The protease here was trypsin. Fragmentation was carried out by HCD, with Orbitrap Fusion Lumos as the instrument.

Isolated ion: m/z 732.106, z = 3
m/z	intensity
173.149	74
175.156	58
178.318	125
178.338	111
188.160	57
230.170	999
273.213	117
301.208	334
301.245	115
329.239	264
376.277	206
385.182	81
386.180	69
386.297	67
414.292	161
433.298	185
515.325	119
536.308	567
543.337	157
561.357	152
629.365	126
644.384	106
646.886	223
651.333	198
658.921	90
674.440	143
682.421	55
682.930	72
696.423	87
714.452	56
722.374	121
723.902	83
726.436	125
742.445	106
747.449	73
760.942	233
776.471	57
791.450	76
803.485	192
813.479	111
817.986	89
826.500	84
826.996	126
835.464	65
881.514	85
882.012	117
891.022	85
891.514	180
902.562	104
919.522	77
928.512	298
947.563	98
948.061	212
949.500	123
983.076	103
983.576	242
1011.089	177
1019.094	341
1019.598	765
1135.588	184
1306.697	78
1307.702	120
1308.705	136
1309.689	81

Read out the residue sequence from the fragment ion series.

The 3+ precursor at m/z 732.106 corresponds to a neutral mass of 2193.296 Da.

y ions read from the C-terminal end; the starting point is water plus a proton (19.018):
y1 376.277: +357.259 = K(+229.16)
y2 433.298: +57.021 = G
y3 561.357: +128.059 = Q
y4 674.440: +113.083 = L/I
y5 803.485: +129.045 = E
y6 902.562: +99.077 = V
The gap from the last y ion to the whole peptide (MH+) is 1291.74, which corresponds to an open gap

Series: b; read from: N-terminus; start: a proton (1.007):
b1 301.208: +300.201 = A with the terminal +229.16
b2 414.292: +113.084 = L/I
b3 543.337: +129.045 = E
b4 644.384: +101.047 = T
b5 791.450: +147.066 = F

b 791.450 plus y 902.562 differs from the neutral mass plus two protons by 501.30 = an open gap

Result: [TMT6plex]-ALETF(501.30 Da)VELQGK[TMT6plex], incomplete where a mass is shown. I and L are not distinguished.

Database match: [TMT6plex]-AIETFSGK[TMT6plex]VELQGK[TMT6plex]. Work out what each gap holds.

SGK[TMT6plex] accounts for the 501.30 gap (calc. 501.311).
The peptide's calculated mass is 2193.298 Da.

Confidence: firm, 99%
Fragment annotation: {"y1": 376.28, "y2": 433.30, "y3": 561.36, "y4": 674.44, "y5": 803.49, "y6": 902.56, "y8^2": 658.92, "y11^2": 826.50, "y12^2": 891.02, "y13^2": 947.56, "b1": 301.21, "b2": 414.29, "b3": 543.34, "b4": 644.38, "b5": 791.45, "b8^2": 646.89, "b9^2": 696.42, "b10^2": 760.94, "b12^2": 881.51, "y11-17^2": 817.99, "y12-18^2": 882.01, "a1": 273.21, "a2": 386.30, "precursor-17^3": 726.44, "tag ion": 230.17, "y11^2 M+1": 827.00, "y13^2 M+1": 948.06}